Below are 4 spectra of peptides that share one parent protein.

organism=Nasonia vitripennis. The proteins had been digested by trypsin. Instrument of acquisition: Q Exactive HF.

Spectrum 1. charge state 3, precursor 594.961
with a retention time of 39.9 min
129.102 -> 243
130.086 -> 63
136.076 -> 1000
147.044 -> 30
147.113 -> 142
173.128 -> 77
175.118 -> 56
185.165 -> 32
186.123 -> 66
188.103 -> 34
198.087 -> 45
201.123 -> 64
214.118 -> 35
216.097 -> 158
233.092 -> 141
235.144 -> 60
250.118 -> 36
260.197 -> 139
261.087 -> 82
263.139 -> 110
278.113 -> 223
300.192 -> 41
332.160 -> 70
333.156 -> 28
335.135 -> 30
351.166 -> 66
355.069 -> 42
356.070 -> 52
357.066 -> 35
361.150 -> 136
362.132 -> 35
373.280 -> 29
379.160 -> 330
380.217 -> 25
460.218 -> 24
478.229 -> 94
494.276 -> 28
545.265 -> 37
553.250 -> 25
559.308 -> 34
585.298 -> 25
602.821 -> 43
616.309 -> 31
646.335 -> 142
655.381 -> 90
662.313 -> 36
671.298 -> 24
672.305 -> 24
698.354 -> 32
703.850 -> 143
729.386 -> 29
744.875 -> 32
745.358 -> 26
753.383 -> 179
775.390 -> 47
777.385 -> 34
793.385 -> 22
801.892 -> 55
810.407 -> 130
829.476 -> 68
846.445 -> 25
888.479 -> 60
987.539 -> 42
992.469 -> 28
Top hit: YNVDSSC[Carbamidomethyl]KDNNLIIK (prob. 99%)
Peak assignments: [(129.102, "y1-H2O"), (130.086, "y1-NH3"), (136.076, "imm Y"), (147.113, "y1"), (186.123, "int NV-CO"), (214.118, "int NV"), (250.118, "a2"), (260.197, "y2"), (261.087, "b2-NH3"), (278.113, "b2"), (373.280, "y3"), (559.308, "y9++"), (602.821, "y10++"), (646.335, "y11++"), (703.850, "y12++"), (744.875, "y13-NH3++"), (753.383, "y13++"), (801.892, "y14-NH3++"), (810.407, "y14++"), (829.476, "y7")]

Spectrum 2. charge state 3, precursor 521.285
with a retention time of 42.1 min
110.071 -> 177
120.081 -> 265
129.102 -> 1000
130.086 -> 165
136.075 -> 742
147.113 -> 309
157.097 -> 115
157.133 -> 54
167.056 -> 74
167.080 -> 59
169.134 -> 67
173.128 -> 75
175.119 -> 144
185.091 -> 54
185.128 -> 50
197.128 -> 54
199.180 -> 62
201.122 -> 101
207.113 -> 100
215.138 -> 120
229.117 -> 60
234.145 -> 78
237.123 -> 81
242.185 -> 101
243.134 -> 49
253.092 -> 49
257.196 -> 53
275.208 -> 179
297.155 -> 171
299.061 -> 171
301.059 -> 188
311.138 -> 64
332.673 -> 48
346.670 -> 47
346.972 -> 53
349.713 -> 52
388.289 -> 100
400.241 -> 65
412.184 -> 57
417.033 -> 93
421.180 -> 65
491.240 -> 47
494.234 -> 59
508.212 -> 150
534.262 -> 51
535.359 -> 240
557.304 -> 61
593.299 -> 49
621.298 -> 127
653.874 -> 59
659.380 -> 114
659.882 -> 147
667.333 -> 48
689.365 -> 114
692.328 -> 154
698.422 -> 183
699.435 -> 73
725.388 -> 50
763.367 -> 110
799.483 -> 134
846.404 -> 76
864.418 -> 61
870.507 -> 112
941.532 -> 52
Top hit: SPAHDIAATYFIKK (prob. 99%)
Peak assignments: [(110.071, "imm H"), (120.081, "imm F"), (129.102, "y1-H2O"), (130.086, "y1-NH3"), (136.075, "imm Y"), (147.113, "y1"), (157.097, "a2"), (157.133, "int IA-CO"), (167.080, "b2-H2O"), (185.091, "b2"), (185.128, "int IA"), (201.122, "int DI-CO"), (229.117, "int DI"), (242.185, "int IK"), (253.092, "int HD"), (257.196, "y2-H2O"), (275.208, "y2"), (311.138, "int YF"), (346.670, "b7++"), (349.713, "y5++"), (388.289, "y3"), (400.241, "y6++"), (412.184, "int TYF"), (421.180, "int PAHD"), (508.212, "b5"), (534.262, "int PAHDI"), (535.359, "y4"), (593.299, "a6"), (621.298, "b6"), (692.328, "b7"), (698.422, "y5"), (763.367, "b8"), (846.404, "b9-H2O"), (864.418, "b9"), (870.507, "y7"), (941.532, "y8")]

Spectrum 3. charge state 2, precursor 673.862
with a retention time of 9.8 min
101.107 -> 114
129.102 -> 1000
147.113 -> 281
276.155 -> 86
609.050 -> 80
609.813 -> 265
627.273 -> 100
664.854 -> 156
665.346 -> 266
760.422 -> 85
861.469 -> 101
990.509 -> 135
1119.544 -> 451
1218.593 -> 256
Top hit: KVEETKNELEK (prob. 99%)
Peak assignments: [(101.107, "a1"), (129.102, "y1-H2O"), (147.113, "y1"), (276.155, "y2"), (609.813, "y10++"), (664.854, "precursor-H2O++"), (665.346, "precursor-NH3++"), (760.422, "y6"), (861.469, "y7"), (990.509, "y8"), (1119.544, "y9")]

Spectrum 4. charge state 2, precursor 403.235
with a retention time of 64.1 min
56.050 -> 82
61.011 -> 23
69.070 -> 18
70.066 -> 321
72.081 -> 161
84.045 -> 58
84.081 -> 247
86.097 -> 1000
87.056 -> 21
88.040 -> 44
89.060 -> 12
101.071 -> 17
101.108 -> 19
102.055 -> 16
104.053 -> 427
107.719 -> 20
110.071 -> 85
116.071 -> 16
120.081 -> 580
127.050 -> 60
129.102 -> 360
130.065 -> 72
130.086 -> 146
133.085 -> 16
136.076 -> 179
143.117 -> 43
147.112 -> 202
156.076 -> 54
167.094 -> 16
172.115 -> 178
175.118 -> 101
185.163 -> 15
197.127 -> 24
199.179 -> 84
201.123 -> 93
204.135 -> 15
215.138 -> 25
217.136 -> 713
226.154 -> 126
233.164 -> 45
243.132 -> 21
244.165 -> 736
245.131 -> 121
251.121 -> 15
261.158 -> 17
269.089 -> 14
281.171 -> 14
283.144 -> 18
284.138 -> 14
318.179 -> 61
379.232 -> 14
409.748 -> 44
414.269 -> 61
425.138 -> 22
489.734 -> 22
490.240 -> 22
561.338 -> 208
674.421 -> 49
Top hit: MLFGIPK (prob. 99%)
Peak assignments: [(70.066, "imm P"), (84.081, "imm K-NH3"), (86.097, "imm L/I"), (101.108, "imm K"), (104.053, "imm M"), (120.081, "imm F"), (129.102, "y1-H2O"), (130.086, "y1-NH3"), (147.112, "y1"), (217.136, "a2"), (226.154, "y2-H2O"), (233.164, "int LF-CO"), (244.165, "y2"), (245.131, "b2"), (261.158, "int LF"), (281.171, "y5++"), (318.179, "int LFG"), (414.269, "y4"), (561.338, "y5"), (674.421, "y6")]

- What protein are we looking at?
  G domain-containing protein (107980959, A0A7M7J2Y3).